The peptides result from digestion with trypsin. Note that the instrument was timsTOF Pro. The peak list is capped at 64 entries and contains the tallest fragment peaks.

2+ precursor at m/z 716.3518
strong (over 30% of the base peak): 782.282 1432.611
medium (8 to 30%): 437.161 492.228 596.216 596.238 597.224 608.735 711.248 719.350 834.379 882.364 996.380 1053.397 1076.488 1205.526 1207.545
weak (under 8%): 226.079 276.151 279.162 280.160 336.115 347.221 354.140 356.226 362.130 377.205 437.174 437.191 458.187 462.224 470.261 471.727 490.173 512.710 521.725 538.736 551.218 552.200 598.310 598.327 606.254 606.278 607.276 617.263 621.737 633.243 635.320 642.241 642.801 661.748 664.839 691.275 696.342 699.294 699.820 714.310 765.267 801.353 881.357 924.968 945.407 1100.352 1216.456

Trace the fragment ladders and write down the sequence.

A neutral mass of 1430.689 Da follows from the precursor at m/z 716.3518 with charge 2+.

y series read C-terminus first; origin at water plus a proton (19.018):
y2 276.151: +257.133 = a gap that could be A + W, or E + K, or R + T
y3 377.205: +101.054 = T
y4 492.228: +115.023 = D
y5 606.278: +114.050 = N
y6 719.350: +113.072 = L/I
y7 834.379: +115.029 = D
y9 1076.488: +242.109 = a gap that could be E + L/I, or N + Q
y10 1205.526: +129.038 = E
Interval from the last y ion to the full peptide (MH+): 226.17 = a mass that would fit L/I + L/I

b ladder, starting at 1.007 for a proton, read from the N-terminus:
b 470.261: +469.254 = an unread stretch
b 598.327: +128.066 = Q

Between the cleavages of b 470.261 and y 1076.488, by the precursor mass: 114.05 = N

Combined: [226.17]ENQDLNDT[257.133]. These steps give only the mass of each gap. Read L as L or I.

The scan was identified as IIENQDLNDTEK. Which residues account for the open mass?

Gap 226.17 -> II (226.168)
Gap 257.133 -> EK (257.138)
The peptide's calculated mass is 1430.689 Da.

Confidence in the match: very strong
Annotation: 276.151 -> y2+ | 377.205 -> y3+ | 492.228 -> y4+ | 606.278 -> y5+ | 719.350 -> y6+ | 834.379 -> y7+ | 1076.488 -> y9+ | 538.736 -> y9++ | 1205.526 -> y10+ | 470.261 -> b4+ | 598.327 -> b5+ | 945.407 -> y8-NH3+